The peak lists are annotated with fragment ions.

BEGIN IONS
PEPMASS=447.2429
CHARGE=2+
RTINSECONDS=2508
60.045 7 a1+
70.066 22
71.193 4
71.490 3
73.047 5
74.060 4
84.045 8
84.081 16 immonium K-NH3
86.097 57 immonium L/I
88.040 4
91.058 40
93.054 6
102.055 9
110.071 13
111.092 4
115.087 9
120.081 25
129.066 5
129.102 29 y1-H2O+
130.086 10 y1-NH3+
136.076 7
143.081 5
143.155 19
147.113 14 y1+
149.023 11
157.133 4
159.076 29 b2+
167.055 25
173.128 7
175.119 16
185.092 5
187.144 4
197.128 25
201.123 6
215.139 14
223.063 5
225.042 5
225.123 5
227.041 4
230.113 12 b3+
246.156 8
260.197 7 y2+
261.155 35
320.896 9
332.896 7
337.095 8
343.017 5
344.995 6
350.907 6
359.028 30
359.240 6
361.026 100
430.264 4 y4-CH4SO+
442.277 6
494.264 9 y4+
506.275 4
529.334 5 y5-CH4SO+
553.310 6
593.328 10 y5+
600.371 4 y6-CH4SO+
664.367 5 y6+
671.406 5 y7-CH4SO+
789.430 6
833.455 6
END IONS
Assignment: SAAAVSM[Oxidation]LK, 85%
Mods: oxidation on M7 | Elemental formula: C37H68N10O13S | Precursor mass error: +2.7 ppm | Bonds covered: 6 of 8 | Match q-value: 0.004 | Protein: Proteasome subunit alpha type-4 (PSMA4, P25789) | Peptide ends: one end was not made by the enzyme | Order not shown by the fragments: S1-A2, S6-M7

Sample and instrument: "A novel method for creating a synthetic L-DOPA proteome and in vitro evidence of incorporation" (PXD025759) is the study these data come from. The sample was taken from Homo sapiens. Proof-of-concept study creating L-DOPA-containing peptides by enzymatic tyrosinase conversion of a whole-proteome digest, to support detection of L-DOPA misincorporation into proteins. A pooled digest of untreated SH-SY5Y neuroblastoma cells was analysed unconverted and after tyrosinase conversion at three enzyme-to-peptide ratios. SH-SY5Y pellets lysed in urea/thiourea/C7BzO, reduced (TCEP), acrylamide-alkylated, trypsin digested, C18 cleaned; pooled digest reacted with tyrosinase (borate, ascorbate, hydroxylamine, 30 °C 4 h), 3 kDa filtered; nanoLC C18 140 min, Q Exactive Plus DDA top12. The sample: strain: SH-SY5Y; material: cell lysate tryptic digest (pooled, untreated cells); treatment: tyrosinase conversion; dose: tyrosinase:peptide 10:1. Proteins were proteolysed with trypsin.